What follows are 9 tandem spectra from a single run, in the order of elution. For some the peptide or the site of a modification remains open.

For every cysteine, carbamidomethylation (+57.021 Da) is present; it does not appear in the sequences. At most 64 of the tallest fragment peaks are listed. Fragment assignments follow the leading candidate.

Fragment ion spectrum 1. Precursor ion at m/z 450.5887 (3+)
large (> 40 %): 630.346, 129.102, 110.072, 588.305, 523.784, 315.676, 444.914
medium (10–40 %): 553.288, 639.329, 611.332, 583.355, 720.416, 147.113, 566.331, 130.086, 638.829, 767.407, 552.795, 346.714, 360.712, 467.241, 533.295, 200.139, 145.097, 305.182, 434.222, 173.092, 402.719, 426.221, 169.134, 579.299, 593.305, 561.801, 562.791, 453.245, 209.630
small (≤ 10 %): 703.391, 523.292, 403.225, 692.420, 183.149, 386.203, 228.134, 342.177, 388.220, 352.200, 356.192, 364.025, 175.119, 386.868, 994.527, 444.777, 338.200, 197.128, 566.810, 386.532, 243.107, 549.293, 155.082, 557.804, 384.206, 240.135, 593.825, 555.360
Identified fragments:
147.113  y1
305.182  y3
434.222  y4
533.295  y5
630.346  y6
315.676  y6++
767.407  y7
384.206  y7++
994.527  y9
561.801  y10++
611.332  y11++
583.355  b5
720.416  b6
360.712  b6++
523.292  b9++
566.810  b10++
129.102  y1-H2O
130.086  y1-NH3
200.139  y2-H2O
552.795  y10-H2O++
553.288  y10-NH3++
453.245  b4-NH3
566.331  b5-NH3
703.391  b6-NH3
352.200  b6-NH3++
557.804  b10-H2O++
555.360  a5
692.420  a6
444.914  prec-NH3+++
169.134  PV-CO internal
197.128  PV internal
228.134  VQ internal
243.107  QN internal
342.177  VQN internal
356.192  QNI internal
110.072  Imm-H
Sequence: KVQNIHPVESAK
Match confidence: almost certain, 99%
Runners-up: none
PTMs: none | Observed mass: 1348.744 Da | Order taken from the database: N4-I5

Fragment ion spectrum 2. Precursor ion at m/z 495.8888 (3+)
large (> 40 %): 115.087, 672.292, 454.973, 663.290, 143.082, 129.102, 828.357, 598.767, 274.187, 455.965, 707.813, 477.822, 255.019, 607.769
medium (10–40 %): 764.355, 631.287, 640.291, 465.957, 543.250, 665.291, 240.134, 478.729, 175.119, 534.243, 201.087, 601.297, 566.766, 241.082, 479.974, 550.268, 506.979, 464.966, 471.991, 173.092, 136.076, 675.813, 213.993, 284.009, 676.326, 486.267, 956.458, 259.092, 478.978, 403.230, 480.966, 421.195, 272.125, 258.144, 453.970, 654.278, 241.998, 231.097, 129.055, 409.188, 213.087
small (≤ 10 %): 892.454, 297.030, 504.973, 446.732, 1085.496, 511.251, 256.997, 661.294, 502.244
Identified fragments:
175.119  y1
274.187  y2
403.230  y3
550.268  y4
665.291  y5
828.357  y6
956.458  y7
478.729  y7++
1085.496  y8
543.250  y8++
607.769  y9++
672.292  y10++
707.813  y11++
143.082  b2
272.125  b3
486.267  y4-CH4SO
601.297  y5-CH4SO
764.355  y6-CH4SO
892.454  y7-CH4SO
446.732  y7-CH4SO++
511.251  y8-CH4SO++
534.243  y8-H2O++
598.767  y9-H2O++
663.290  y10-H2O++
675.813  y11-CH4SO++
640.291  b6-H2O
115.087  a2
173.092  AE-CO internal
201.087  AE internal
231.097  EE-CO internal
240.134  EK-H2O internal
241.082  EE-H2O internal
258.144  EK internal
259.092  EE internal
136.076  Imm-Y
Sequence: AAEEEKYDM[+15.9949]EVR
Match confidence: almost certain, 99%
Runners-up: none
PTMs: oxidation on M9 | Observed mass: 1484.645 Da | Order taken from the database: none

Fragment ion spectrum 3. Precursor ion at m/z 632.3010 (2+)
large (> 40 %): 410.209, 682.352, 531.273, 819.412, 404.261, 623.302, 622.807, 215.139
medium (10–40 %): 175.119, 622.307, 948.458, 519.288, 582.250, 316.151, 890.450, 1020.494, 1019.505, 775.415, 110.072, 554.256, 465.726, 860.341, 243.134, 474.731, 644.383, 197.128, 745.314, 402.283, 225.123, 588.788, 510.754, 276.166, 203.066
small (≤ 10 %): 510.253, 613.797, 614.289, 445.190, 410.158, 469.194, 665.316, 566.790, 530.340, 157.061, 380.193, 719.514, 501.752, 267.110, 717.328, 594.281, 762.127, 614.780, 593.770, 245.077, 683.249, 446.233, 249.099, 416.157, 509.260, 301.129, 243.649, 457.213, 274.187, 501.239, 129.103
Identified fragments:
175.119  y1
276.166  y2
404.261  y3
519.288  y4
682.352  y5
819.412  y6
410.209  y6++
948.458  y7
474.731  y7++
531.273  y8++
588.788  y9++
203.066  b2
316.151  b3
445.190  b4
582.250  b5
745.314  b6
860.341  b7
465.726  y7-H2O++
554.256  a5
623.302  prec-H2O++
215.139  LE-CO internal
225.123  LE-H2O internal
243.134  LE internal
249.099  EH-H2O internal
267.110  EH internal
301.129  HY internal
380.193  LEH internal
416.157  HYD internal
110.072  Imm-H
Sequence: SDLEHYDKTR
Match confidence: almost certain, 99%
Runners-up: none
PTMs: none | Observed mass: 1262.587 Da | Order taken from the database: none

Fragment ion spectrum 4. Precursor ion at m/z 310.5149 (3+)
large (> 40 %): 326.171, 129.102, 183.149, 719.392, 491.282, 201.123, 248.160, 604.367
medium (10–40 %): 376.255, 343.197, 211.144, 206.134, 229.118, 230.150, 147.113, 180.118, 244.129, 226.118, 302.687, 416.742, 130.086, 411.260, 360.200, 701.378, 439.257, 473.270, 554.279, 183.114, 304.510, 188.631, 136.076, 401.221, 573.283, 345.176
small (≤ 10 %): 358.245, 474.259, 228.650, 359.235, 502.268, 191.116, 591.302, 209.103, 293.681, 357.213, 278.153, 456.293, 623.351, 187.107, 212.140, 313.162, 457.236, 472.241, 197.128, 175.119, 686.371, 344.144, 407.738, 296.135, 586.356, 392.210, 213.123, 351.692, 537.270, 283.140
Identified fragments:
147.113  y1
248.160  y2
376.255  y3
188.631  y3++
491.282  y4
604.367  y5
302.687  y5++
719.392  y6
360.200  y6++
416.742  y7++
211.144  b2
326.171  b3
439.257  b4
554.279  b5
129.102  y1-H2O
130.086  y1-NH3
230.150  y2-H2O
358.245  y3-H2O
180.118  y3-NH3++
473.270  y4-H2O
474.259  y4-NH3
586.356  y5-H2O
293.681  y5-H2O++
701.378  y6-H2O
407.738  y7-H2O++
183.149  a2
411.260  a4
304.510  prec-H2O+++
201.123  ID-CO internal
229.118  ID internal
244.129  DK internal
344.144  DID internal
345.176  DKT internal
357.213  IDK internal
472.241  DIDK internal
Sequence: PIDIDKTK
Match confidence: almost certain, 99%
Runners-up: none
PTMs: none | Observed mass: 928.523 Da | Order taken from the database: none

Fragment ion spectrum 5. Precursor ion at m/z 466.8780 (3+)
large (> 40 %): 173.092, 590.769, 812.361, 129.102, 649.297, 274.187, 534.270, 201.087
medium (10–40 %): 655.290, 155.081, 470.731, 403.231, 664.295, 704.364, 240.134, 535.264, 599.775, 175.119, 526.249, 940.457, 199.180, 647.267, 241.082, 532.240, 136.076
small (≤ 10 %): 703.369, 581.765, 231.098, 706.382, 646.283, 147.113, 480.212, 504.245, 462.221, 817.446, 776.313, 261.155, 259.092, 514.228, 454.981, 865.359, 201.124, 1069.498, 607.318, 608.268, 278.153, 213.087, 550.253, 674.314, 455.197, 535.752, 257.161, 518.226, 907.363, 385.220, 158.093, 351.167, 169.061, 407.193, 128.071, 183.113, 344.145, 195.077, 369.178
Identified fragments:
175.119  y1
274.187  y2
403.231  y3
534.270  y4
649.297  y5
812.361  y6
940.457  y7
470.731  y7++
1069.498  y8
599.775  y9++
664.295  y10++
201.087  b2
865.359  b7
158.093  y1-NH3
257.161  y2-NH3
385.220  y3-H2O
462.221  y7-NH3++
526.249  y8-H2O++
590.769  y9-H2O++
655.290  y10-H2O++
173.092  a2
231.098  EE-CO internal
241.082  EE-H2O internal
259.092  EE internal
407.193  KYD internal
550.253  EEKY internal
136.076  Imm-Y
Sequence: AEEEKYDMEVR
Match confidence: almost certain, 99%
Runners-up: none
PTMs: none | Observed mass: 1397.612 Da | Order taken from the database: none

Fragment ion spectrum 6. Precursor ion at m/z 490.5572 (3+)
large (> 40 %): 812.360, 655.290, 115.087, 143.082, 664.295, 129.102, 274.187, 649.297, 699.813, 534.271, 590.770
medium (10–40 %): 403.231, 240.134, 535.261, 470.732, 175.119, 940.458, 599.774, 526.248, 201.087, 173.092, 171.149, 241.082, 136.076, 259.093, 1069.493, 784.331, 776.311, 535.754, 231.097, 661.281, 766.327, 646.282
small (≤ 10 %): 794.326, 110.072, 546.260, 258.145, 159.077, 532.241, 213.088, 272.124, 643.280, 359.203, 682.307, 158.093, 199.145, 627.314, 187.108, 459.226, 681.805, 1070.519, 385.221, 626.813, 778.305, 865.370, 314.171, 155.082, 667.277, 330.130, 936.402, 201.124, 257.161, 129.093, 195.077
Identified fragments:
175.119  y1
274.187  y2
403.231  y3
534.271  y4
649.297  y5
812.360  y6
940.458  y7
470.732  y7++
1069.493  y8
599.774  y9++
664.295  y10++
699.813  y11++
143.082  b2
272.124  b3
936.402  b8
158.093  y1-NH3
257.161  y2-NH3
385.221  y3-H2O
526.248  y8-H2O++
590.770  y9-H2O++
655.290  y10-H2O++
115.087  a2
173.092  AE-CO internal
201.087  AE internal
231.097  EE-CO internal
240.134  EK-H2O internal
241.082  EE-H2O internal
258.145  EK internal
259.093  EE internal
330.130  AEE internal
136.076  Imm-Y
Sequence: AAEEEKYDMEVR
Match confidence: almost certain, 99%
Runners-up: none
PTMs: none | Observed mass: 1468.650 Da | Order taken from the database: none

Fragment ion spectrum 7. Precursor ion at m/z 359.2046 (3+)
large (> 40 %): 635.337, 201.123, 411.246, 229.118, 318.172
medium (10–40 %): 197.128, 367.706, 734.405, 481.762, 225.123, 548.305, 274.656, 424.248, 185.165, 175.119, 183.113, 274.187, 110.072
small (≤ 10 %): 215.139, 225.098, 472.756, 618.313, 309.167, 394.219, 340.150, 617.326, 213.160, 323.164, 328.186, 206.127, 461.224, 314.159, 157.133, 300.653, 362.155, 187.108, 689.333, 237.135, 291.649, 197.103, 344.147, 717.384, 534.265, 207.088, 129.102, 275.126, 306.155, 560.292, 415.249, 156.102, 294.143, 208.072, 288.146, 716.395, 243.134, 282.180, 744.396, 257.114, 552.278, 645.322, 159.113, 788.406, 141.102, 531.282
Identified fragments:
175.119  y1
274.187  y2
411.246  y3
206.127  y3++
548.305  y4
274.656  y4++
635.337  y5
318.172  y5++
734.405  y6
367.706  y6++
424.248  y7++
481.762  y8++
229.118  b2
394.219  y3-NH3
531.282  y4-NH3
617.326  y5-H2O
618.313  y5-NH3
309.167  y5-H2O++
716.395  y6-H2O
717.384  y6-NH3
472.756  y8-H2O++
201.123  a2
159.113  VS-CO internal
185.165  LV-CO internal
187.108  VS internal
197.103  SH-CO internal
207.088  SH-H2O internal
213.160  LV internal
225.098  SH internal
237.135  HV internal
275.126  HH internal
328.186  DLV internal
344.147  SHH-H2O internal
362.155  SHH internal
461.224  VSHH internal
110.072  Imm-H
Sequence: LDLVSHHVR
Match confidence: almost certain, 99%
Runners-up: none
PTMs: none | Observed mass: 1074.592 Da | Order taken from the database: none

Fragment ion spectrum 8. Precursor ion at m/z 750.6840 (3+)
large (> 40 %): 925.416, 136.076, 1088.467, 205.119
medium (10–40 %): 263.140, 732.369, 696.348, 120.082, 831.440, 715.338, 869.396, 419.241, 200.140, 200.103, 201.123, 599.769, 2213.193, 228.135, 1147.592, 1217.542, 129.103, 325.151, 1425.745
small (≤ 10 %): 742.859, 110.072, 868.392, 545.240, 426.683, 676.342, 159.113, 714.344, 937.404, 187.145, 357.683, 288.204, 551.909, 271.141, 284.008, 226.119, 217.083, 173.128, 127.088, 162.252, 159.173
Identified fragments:
263.140  y2
419.241  y3
696.348  y5
868.392  y7
925.416  y8
200.103  b2
271.141  b3
732.369  b8
831.440  b9
599.769  y10-H2O++
325.151  b4-NH3
545.240  b6-NH3
715.338  b8-NH3
228.135  GLG internal
120.082  Imm-F
136.076  Imm-Y
869.396  y7 iso1
Sequence: QAAAYGLGVMAQYGGDNYRPF isolated at M+1
Match confidence: about even, 60%
Runners-up: QAAAYGLGVMAQ[+0.9840]YGGDNYRPF, less likely, 30%
Observed mass: 2249.030 Da (M+1 peak)

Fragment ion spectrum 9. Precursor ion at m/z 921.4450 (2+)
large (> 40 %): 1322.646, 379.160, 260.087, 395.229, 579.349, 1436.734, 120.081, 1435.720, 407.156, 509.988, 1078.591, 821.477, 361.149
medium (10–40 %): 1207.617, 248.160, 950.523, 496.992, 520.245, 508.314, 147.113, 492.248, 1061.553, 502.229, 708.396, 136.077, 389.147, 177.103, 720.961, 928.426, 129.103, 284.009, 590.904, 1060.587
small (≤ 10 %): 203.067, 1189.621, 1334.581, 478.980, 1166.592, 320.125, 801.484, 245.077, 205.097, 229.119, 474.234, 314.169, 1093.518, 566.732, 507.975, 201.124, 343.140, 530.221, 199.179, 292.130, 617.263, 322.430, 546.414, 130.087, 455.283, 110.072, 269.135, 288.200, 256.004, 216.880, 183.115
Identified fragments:
147.113  y1
248.160  y2
395.229  y3
508.314  y4
579.349  y5
708.396  y6
821.477  y7
950.523  y8
1078.591  y9
1207.617  y10
1322.646  y11
1435.720  y12
203.067  b2
260.087  b3
407.156  b4
520.245  b5
1334.581  b12
129.103  y1-H2O
130.087  y1-NH3
1061.553  y9-NH3
1189.621  y10-H2O
389.147  b4-H2O
502.229  b5-H2O
617.263  b6-H2O
379.160  a4
492.248  a5
177.103  GF-CO internal
201.124  LD-CO internal
205.097  GF internal
229.119  LD internal
245.077  DE internal
314.169  LEA internal
320.125  DGF internal
120.081  Imm-F
1436.734  y12 iso1
Sequence: SDGFLDEQELEALFTK
Match confidence: almost certain, 99%
Runners-up: none
PTMs: none | Observed mass: 1840.875 Da | Order taken from the database: S1-D2

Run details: Sample origin: Homo sapiens. The peptide ions were fragmented by HCD.